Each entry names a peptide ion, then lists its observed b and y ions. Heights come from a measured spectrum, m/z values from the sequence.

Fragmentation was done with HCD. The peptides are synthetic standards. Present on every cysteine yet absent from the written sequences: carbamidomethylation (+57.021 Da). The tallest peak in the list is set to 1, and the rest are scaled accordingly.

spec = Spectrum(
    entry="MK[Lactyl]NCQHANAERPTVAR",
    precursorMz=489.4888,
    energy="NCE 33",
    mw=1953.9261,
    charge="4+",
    mz_values=[175.119,332.164,350.217,407.886,446.207,450.257,507.278,542.797,611.326,675.355],
    intensity_values=[0.237,0.137,0.068,0.093,0.044,0.083,0.431,1.000,0.853,0.337],
    assignment=["y1","b2","y6^2+","y11^3+","b3","y8^2+","y9^2+","y10^2+","y11^2+","y12^2+"]
)

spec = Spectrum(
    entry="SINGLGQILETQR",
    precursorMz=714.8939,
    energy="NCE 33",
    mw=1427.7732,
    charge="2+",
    mz_values=[175.119,201.123,303.178,315.166,372.188,404.225,485.272,533.268,646.352,759.436,887.495,944.516,1057.600,1114.621,1228.664],
    intensity_values=[0.119,0.131,0.043,0.041,0.123,0.157,0.023,0.173,0.392,0.259,0.166,1.000,0.121,0.269,0.257],
    assignment=["y1","b2","y2","b3","b4","y3","b5","y4","y5","y6","y7","y8","y9","y10","y11"]
)

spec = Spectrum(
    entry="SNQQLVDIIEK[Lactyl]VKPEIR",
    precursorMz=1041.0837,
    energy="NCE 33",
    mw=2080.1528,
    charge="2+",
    mz_values=[175.119,202.082,288.203,330.141,417.246,458.199,514.298,571.283,642.393,648.898,670.352,706.411,741.462,755.946,785.379,812.488,876.517,898.463,940.546,941.578,1011.547,1070.620,1140.589,1183.704,1296.789,1340.706,1411.816,1510.884,1623.968,1752.027],
    intensity_values=[0.216,0.136,0.426,0.276,0.035,0.411,0.984,0.344,0.460,0.021,0.117,0.036,0.200,0.020,0.103,0.021,0.021,0.074,0.022,0.295,0.026,0.463,0.029,0.635,0.391,0.023,1.000,0.682,0.268,0.092],
    assignment=["y1","b2","y2","b3","y3","b4","y4","b5","y5","y10^2+","b6","y11^2+","y6","y12^2+","b7","y13^2+","y14^2+","b8","y15^2+","y7","b9","y8","b10","y9","y10","b11","y11","y12","y13","y14"]
)

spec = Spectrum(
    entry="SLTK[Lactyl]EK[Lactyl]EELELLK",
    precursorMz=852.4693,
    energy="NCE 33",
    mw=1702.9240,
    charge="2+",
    mz_values=[147.113,201.123,260.197,302.171,373.281,502.287,502.324,615.408,631.330,701.887,744.450,752.411,831.446,873.493,1073.609,1202.651,1402.768,1503.815],
    intensity_values=[0.408,0.728,0.316,0.577,0.341,0.041,0.239,0.206,0.134,0.138,0.251,0.077,0.052,0.534,0.827,1.000,0.368,0.211],
    assignment=["y1","b2","y2","b3","y3","b4","y4","y5","b5","y10^2+","y6","y11^2+","b6","y7","y8","y9","y10","y11"]
)

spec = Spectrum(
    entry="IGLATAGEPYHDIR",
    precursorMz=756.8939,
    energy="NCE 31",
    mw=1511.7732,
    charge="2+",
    mz_values=[171.113,175.119,284.197,288.203,355.234,403.230,456.282,527.319,529.257,540.289,584.340,613.296,615.299,700.352,713.383,800.405,929.448,973.499,986.469,1057.506,1158.554,1225.585,1229.591,1399.696],
    intensity_values=[0.301,1.000,0.314,0.711,0.157,0.121,0.129,0.109,0.387,0.128,0.036,0.033,0.220,0.134,0.166,0.707,0.080,0.109,0.700,0.293,0.444,0.053,0.168,0.059],
    assignment=["b2","y1","b3","y2","b4","y3","b5","b6","y9^2+","y4","b7","b12^2+","y11^2+","y13^2+","b8","y6","y7","b10","y8","y9","y10","b12","y11","y13"]
)

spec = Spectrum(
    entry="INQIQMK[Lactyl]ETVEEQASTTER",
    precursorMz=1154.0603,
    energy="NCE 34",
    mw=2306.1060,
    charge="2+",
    mz_values=[175.119,228.134,356.193,921.427,1050.470,1149.538,1250.586,1379.629,1579.745,1710.785],
    intensity_values=[1.000,0.431,0.932,0.293,0.653,0.248,0.753,0.489,0.606,0.555],
    assignment=["y1","b2","b3","y8","y9","y10","y11","y12","y13","y14"]
)

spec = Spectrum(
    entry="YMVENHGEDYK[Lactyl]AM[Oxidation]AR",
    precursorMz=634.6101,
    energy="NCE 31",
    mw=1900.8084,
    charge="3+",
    mz_values=[175.119,232.618,246.156,295.111,332.676,387.666,393.191,394.180,464.229,538.211,633.283,664.345,690.304,719.801,754.825,755.319,774.324,804.360,827.408,831.345,869.880,942.435,960.388,1071.478,1075.415,1128.499,1238.478,1265.558],
    intensity_values=[0.405,0.027,0.158,0.467,0.047,0.014,0.178,0.171,0.544,0.026,0.292,0.143,0.233,0.018,0.321,0.089,0.012,1.000,0.161,0.014,0.115,0.152,0.036,0.145,0.046,0.295,0.105,0.029],
    assignment=["y1","y4^2+","y2","b2","y5^2+","b6^2+","y3","b3","y4","b9^2+","y10^2+","y5","y11^2+","b11^2+","y12^2+","b12^2+","b6","y13^2+","y6","b7","y14^2+","y7","b8","y8","b9","y9","b10","y10"]
)

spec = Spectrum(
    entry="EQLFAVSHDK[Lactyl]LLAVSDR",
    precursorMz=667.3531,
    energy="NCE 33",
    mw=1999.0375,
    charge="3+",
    mz_values=[175.119,258.108,290.146,330.687,371.193,377.178,476.246,547.283,613.330,656.846,660.367,706.381,741.899,773.452,815.433,871.975,973.568,1027.484,1088.595,1225.654,1312.686,1411.754,1482.791],
    intensity_values=[0.689,0.561,0.047,0.030,0.093,0.438,0.408,0.883,0.537,0.735,0.718,0.416,0.988,0.403,1.000,0.505,0.390,0.063,0.858,0.250,0.443,0.072,0.064],
    assignment=["y1","b2","y2","y6^2+","b3","y3","y4","y5","y10^2+","y11^2+","y6","y12^2+","y13^2+","y7","y14^2+","y15^2+","y8","b9","y9","y10","y11","y12","y13"]
)

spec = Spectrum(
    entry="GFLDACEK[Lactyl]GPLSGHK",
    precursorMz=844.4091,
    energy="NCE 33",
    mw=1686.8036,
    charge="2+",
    mz_values=[147.113,205.097,284.172,318.181,341.193,428.225,433.208,504.245,541.309,638.362,695.383,895.500,1024.542],
    intensity_values=[0.110,0.411,0.154,0.141,0.196,0.362,0.094,0.108,0.063,0.407,1.000,0.542,0.456],
    assignment=["y1","b2","y2","b3","y3","y4","b4","b5","y5","y6","y7","y8","y9"]
)

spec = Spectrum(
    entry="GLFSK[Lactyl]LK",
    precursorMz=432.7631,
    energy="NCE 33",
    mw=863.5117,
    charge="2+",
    mz_values=[147.113,171.113,260.197,318.181,347.710,405.213,460.313,547.345,694.413],
    intensity_values=[0.133,0.268,0.328,0.013,0.058,0.009,0.340,1.000,0.970],
    assignment=["y1","b2","y2","b3","y5^2+","b4","y3","y4","y5"]
)

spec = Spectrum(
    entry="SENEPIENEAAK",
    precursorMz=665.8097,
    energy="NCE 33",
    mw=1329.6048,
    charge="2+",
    mz_values=[147.113,217.082,218.150,289.187,331.125,331.161,418.230,436.230,460.167,532.273,557.220,557.772,661.315,774.399,799.347,871.452,1000.495,1114.537],
    intensity_values=[0.055,0.261,0.039,0.041,0.156,0.006,0.042,0.157,0.080,0.110,0.006,0.005,0.167,0.113,0.004,1.000,0.071,0.102],
    assignment=["y1","b2","y2","y3","b3","y6^2+","y4","y8^2+","b4","y5","b5","y10^2+","y6","y7","b7","y8","y9","y10"]
)